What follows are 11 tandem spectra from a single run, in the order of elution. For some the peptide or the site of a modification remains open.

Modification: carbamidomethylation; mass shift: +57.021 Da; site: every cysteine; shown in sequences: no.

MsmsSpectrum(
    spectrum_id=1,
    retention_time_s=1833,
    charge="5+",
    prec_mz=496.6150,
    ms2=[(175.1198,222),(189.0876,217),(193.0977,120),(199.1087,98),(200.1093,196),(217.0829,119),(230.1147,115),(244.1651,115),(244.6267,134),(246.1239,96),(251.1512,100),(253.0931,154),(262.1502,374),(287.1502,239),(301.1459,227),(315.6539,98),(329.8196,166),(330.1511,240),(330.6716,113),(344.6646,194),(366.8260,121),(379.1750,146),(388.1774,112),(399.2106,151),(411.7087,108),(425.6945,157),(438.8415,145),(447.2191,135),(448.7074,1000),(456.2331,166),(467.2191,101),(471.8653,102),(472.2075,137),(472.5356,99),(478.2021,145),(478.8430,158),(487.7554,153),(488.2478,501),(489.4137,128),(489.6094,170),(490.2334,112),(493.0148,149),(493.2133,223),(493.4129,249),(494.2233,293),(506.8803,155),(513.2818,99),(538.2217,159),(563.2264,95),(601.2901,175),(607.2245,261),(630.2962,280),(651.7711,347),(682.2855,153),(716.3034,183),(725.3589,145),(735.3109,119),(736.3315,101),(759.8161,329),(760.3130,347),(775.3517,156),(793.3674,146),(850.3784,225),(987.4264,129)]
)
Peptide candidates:
1) SGYRHSSWSEGEEHGYSSGHSR, very strong, 99%
Marked peaks:
  175.1198 y1
  189.0876 int. SE-CO
  200.1093 y3++
  217.0829 int. SE
  230.1147 b6+++
  262.1502 y2
  301.1459 b5++
  315.6539 y6++
  329.8196 y9+++
  344.6646 b6++
  379.1750 b7-H2O++
  388.1774 b7++
  399.2106 y3
  425.6945 y8++
  456.2331 y4
  472.2075 b8-H2O++
  493.0148 prec-H2O^5
  493.2133 prec-NH3^5
  493.4129 prec-NH3^5 isotope
  494.2233 y9++
  506.8803 y14+++
  601.2901 b5
  630.2962 y6
  651.7711 y12++
  682.2855 b12++
  716.3034 y13++
  759.8161 y14++
  760.3130 y14++ isotope
  775.3517 b7
  793.3674 y7
  850.3784 y8
  987.4264 y9

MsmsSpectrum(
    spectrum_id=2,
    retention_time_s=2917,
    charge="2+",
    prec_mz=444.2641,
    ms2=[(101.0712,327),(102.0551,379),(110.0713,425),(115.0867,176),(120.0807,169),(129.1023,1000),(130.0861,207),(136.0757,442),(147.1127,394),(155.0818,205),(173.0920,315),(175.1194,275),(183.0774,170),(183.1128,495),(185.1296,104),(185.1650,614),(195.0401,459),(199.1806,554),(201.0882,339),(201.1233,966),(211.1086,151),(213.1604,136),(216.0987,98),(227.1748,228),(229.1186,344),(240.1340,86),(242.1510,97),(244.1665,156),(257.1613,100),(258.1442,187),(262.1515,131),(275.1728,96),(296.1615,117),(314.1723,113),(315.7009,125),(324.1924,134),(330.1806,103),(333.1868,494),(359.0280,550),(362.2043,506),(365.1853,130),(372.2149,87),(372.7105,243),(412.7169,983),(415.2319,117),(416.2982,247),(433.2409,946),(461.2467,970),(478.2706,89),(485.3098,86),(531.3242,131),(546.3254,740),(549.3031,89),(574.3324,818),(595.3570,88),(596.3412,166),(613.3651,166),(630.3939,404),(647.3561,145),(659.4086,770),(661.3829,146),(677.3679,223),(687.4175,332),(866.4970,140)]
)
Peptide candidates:
1) EVLLASQK, strong, 95%
Marked peaks:
  101.0712 immonium Q
  102.0551 a1
  129.1023 y1-H2O
  130.0861 y1-NH3
  147.1127 y1
  201.1233 a2
  211.1086 b2-H2O
  229.1186 b2
  257.1613 y2-H2O
  258.1442 y2-NH3
  275.1728 y2
  324.1924 b3-H2O
  362.2043 y3
  415.2319 y4-H2O
  433.2409 y4
  546.3254 y5
  659.4086 y6

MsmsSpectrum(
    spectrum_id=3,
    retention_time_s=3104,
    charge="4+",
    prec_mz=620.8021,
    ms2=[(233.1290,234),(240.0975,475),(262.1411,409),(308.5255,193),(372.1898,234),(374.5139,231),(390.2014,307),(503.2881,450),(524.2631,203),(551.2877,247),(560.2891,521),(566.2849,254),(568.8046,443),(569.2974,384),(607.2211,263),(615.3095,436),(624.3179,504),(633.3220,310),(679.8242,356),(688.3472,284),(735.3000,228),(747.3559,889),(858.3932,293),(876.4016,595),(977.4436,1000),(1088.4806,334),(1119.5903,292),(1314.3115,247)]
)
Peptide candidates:
1) KIEKFQSEEQQQTEDELQDK, strong, 90%
Marked peaks:
  262.1411 y2
  372.1898 y3-H2O
  390.2014 y3
  503.2881 y4
  551.2877 b9-H2O++
  560.2891 b9++
  615.3095 y5-NH3
  624.3179 b10++
  679.8242 b11-NH3++
  688.3472 b11++
  747.3559 y6
  858.3932 y7-H2O
  876.4016 y7
  977.4436 y8
  1088.4806 y9-NH3
  1119.5903 b9

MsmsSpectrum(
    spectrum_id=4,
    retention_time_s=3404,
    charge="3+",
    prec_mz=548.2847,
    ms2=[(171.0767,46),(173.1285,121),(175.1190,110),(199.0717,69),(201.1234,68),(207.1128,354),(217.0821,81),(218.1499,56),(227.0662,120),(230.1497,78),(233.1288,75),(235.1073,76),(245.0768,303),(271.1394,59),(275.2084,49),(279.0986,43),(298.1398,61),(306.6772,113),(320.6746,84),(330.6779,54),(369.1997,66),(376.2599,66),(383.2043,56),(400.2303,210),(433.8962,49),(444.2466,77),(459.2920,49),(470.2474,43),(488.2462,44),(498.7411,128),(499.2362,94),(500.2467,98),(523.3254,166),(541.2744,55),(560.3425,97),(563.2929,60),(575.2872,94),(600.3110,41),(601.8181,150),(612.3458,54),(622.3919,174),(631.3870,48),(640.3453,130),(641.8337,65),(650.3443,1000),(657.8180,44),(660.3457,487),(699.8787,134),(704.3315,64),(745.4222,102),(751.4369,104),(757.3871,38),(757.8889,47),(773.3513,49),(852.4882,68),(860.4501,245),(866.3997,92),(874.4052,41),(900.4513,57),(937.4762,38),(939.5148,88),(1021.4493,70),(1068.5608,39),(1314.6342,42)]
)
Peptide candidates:
1) KTVDMESTEVFTKK, very strong, 99%
Marked peaks:
  230.1497 b2
  275.2084 y2
  376.2599 y3
  444.2466 b4
  523.3254 y4
  575.2872 b5
  600.3110 y10++
  622.3919 y5
  657.8180 y11++
  704.3315 b6
  751.4369 y6
  757.8889 y13++
  773.3513 b7-H2O
  852.4882 y7
  874.4052 b8-H2O
  939.5148 y8
  1021.4493 b9
  1068.5608 y9
  1314.6342 y11

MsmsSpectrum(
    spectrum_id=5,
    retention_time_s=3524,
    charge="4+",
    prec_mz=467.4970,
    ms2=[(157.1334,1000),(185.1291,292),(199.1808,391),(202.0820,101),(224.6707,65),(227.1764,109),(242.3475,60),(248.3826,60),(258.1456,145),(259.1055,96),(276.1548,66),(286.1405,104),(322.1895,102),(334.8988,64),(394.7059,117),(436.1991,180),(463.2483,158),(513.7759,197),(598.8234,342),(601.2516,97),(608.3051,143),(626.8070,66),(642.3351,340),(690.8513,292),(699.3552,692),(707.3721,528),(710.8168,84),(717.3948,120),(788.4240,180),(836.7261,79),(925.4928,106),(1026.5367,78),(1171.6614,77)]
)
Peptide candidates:
1) ALDGINSGITHAGREVEK, very strong, 99%
Marked peaks:
  157.1334 a2
  185.1291 b2
  202.0820 int. NS
  258.1456 y2-H2O
  259.1055 int. NSG
  276.1548 y2
  286.1405 int. LDG
  463.2483 y8++
  513.7759 y9++
  598.8234 y11++
  642.3351 y12++
  690.8513 y13-NH3++
  699.3552 y13++
  717.3948 y6
  788.4240 y7
  925.4928 y8
  1026.5367 y9

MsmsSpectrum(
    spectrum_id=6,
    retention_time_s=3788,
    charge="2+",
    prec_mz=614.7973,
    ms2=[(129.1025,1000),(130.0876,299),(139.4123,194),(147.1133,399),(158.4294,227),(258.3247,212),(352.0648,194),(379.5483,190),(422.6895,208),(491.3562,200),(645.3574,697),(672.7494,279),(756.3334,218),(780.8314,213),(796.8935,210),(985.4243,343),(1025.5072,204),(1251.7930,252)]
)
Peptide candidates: no reliable match

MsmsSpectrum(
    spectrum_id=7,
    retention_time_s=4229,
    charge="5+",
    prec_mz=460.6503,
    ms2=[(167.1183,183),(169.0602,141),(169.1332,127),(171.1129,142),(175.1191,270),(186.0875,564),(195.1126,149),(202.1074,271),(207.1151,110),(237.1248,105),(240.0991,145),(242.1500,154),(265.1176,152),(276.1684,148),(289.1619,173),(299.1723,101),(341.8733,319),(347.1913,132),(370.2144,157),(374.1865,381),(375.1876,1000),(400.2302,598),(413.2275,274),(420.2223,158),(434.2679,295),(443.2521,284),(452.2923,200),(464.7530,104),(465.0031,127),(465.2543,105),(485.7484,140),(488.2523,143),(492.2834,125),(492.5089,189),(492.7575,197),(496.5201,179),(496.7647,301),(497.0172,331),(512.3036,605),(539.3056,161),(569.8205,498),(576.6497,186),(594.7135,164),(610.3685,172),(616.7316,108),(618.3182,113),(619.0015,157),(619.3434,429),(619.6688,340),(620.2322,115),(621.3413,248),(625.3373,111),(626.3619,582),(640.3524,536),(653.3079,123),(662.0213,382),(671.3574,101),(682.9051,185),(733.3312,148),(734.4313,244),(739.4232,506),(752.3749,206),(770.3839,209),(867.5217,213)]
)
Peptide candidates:
1) NALQQENHIIDGVKVQVHTR, very strong, 99%
Marked peaks:
  169.0602 b2-NH3
  175.1191 y1
  186.0875 b2
  207.1151 y3++
  276.1684 y2
  299.1723 b3
  341.8733 y9+++
  370.2144 y6++
  413.2275 y3
  539.3056 y14+++
  569.8205 y10++
  626.3619 y11++
  640.3524 y5
  682.9051 y12++
  739.4232 y6
  867.5217 y7

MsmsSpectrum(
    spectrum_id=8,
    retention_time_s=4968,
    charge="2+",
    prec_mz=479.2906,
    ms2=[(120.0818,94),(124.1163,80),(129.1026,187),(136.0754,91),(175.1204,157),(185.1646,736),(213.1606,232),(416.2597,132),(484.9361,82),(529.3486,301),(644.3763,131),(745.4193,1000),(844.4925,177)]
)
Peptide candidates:
1) LVTDLLQR, very strong, 99%
Marked peaks:
  175.1204 y1
  185.1646 a2
  213.1606 b2
  416.2597 y3
  529.3486 y4
  644.3763 y5
  745.4193 y6
  844.4925 y7

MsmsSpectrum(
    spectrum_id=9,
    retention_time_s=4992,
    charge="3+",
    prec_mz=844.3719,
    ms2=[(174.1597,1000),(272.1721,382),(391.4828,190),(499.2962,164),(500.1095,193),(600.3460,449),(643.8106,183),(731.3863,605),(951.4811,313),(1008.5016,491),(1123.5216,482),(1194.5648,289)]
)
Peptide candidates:
1) QLEETNNDYETADGGYMTLNPR, strong, 90%
Marked peaks:
  272.1721 y2
  499.2962 y4
  600.3460 y5
  731.3863 y6
  951.4811 y8
  1008.5016 y9
  1123.5216 y10
  1194.5648 y11

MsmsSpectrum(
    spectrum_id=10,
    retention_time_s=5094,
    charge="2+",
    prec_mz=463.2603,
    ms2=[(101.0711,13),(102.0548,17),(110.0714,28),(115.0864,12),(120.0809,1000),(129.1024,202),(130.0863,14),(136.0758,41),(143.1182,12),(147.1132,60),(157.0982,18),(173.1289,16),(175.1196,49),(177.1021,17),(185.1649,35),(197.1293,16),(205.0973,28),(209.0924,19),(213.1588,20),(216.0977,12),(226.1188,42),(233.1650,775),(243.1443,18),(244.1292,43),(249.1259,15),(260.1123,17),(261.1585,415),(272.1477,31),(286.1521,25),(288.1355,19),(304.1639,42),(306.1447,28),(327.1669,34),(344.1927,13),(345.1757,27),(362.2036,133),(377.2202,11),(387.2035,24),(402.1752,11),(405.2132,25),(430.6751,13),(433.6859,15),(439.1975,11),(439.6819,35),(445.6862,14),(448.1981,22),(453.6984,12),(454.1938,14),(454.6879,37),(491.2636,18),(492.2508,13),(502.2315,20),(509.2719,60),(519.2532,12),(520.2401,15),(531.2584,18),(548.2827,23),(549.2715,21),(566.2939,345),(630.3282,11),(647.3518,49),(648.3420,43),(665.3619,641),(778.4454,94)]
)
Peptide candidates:
1) FLVGFTNK, very strong, 99%
Marked peaks:
  120.0809 immonium F
  129.1024 y1-H2O
  130.0863 y1-NH3
  147.1132 y1
  157.0982 int. VG
  177.1021 int. GF-CO
  185.1649 int. LV-CO
  205.0973 int. GF
  213.1588 int. LV
  216.0977 int. TN
  233.1650 a2
  243.1443 y2-H2O
  244.1292 y2-NH3
  249.1259 int. FT
  261.1585 b2
  288.1355 int. GFT-H2O
  304.1639 int. VGF
  306.1447 int. GFT
  344.1927 y3-H2O
  345.1757 y3-NH3
  362.2036 y3
  405.2132 int. VGFT
  491.2636 y4-H2O
  492.2508 y4-NH3
  509.2719 y4
  548.2827 y5-H2O
  549.2715 y5-NH3
  566.2939 y5
  647.3518 b6-H2O
  665.3619 b6
  778.4454 y7

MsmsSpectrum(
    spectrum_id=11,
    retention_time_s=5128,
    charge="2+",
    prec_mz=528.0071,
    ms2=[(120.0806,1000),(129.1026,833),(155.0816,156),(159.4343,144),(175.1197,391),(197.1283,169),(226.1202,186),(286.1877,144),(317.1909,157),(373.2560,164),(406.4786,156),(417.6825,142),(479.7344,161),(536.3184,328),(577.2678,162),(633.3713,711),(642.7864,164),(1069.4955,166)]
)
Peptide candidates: unassigned

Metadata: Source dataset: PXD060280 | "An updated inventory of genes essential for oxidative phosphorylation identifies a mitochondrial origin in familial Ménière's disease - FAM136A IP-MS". This sample is of Homo sapiens origin. The enzyme used for digestion was trypsin. Spectra from Orbitrap Exploris 480, fragmentation method HCD.